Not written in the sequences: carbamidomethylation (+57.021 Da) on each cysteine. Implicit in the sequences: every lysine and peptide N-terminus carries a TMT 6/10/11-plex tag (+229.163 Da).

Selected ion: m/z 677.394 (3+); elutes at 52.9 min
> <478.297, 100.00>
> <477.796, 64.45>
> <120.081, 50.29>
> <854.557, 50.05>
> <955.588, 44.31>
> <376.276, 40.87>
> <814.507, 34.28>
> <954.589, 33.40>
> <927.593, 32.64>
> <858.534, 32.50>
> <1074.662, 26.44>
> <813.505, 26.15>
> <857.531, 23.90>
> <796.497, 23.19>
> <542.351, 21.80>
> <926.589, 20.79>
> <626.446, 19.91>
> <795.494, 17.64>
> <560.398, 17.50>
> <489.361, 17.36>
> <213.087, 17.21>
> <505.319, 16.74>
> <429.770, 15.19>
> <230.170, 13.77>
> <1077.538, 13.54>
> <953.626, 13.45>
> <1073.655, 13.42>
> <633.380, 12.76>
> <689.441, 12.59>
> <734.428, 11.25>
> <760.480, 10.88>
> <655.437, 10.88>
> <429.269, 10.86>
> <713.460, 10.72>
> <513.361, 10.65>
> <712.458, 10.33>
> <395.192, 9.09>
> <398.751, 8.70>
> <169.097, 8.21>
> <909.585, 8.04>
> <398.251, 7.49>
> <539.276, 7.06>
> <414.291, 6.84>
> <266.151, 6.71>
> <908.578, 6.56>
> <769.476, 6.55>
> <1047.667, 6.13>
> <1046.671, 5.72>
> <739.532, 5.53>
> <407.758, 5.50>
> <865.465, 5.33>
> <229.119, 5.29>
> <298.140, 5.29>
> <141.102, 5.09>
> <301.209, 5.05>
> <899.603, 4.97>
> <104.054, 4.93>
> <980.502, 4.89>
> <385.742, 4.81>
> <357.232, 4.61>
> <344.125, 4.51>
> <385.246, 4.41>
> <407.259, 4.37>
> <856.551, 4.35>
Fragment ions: 104.05 -> Imm-M, 230.17 -> tag ion, 344.13 -> internal-PDM, 376.28 -> y1+, 505.32 -> y2+, 513.36 -> b3+, 539.28 -> y7++, 626.45 -> b4+, 633.38 -> y3+, 734.43 -> y4+, 739.53 -> b5+, 854.56 -> b6+, 865.47 -> y5+, 953.63 -> b7+, 980.50 -> y6+, 1077.54 -> y7+
Rank 1: VLALLDVPDMTQEK
Assignment confidence: very strong, 99%
Elemental formula: C85[13C]8H158N18[15N]2O27S | Theoretical neutral mass: 2029.1535 Da | Cleavages seen: 11 of 13 | Protein: Golgi-resident adenosine 3',5'-bisphosphate 3'-phosphatase (Bpnt2, D4AD37) | Protein's organism: Rattus norvegicus
Probably mixed in: ALQLGTLFPPAEALK/3 at m/z 676.42, with 414.29 -> b2+, 489.36 -> y2+, 542.35 -> b3+, 560.40 -> y3+, 655.44 -> b4+, 689.44 -> y4+, 712.46 -> b5+, 760.48 -> y5+, 813.51 -> b6+, 857.53 -> y6+, 926.59 -> b7+, 954.59 -> y7+, 1073.66 -> b8+

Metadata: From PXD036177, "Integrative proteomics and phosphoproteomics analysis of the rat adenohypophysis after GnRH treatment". This one is from Rattus norvegicus. The sample was digested using trypsin. Instrument = Q Exactive HF; fragmentation = HCD.